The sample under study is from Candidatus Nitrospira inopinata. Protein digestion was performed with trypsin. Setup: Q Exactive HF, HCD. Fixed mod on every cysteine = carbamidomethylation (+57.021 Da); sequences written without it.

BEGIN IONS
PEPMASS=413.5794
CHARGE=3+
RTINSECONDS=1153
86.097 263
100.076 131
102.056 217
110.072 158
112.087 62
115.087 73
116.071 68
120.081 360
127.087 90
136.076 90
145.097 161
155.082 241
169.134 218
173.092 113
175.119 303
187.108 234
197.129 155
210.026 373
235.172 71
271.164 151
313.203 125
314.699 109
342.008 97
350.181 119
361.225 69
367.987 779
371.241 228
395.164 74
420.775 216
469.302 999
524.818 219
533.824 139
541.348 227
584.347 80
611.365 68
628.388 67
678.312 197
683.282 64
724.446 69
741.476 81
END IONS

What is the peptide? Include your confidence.
ATEPVLSPIRR - 99%

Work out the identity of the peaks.
86.097,immonium L/I
102.056,immonium E
112.087,immonium R-NH3
145.097,a2
155.082,b2-H2O
169.134,int(PV-CO)
173.092,b2
175.119,y1
197.129,int(PV)
313.203,y8+++
314.699,y5++
371.241,y6++
420.775,y7++
469.302,y8++
524.818,y9-H2O++
533.824,y9++
584.347,y10++
611.365,y5-NH3
628.388,y5
724.446,y6-NH3
741.476,y6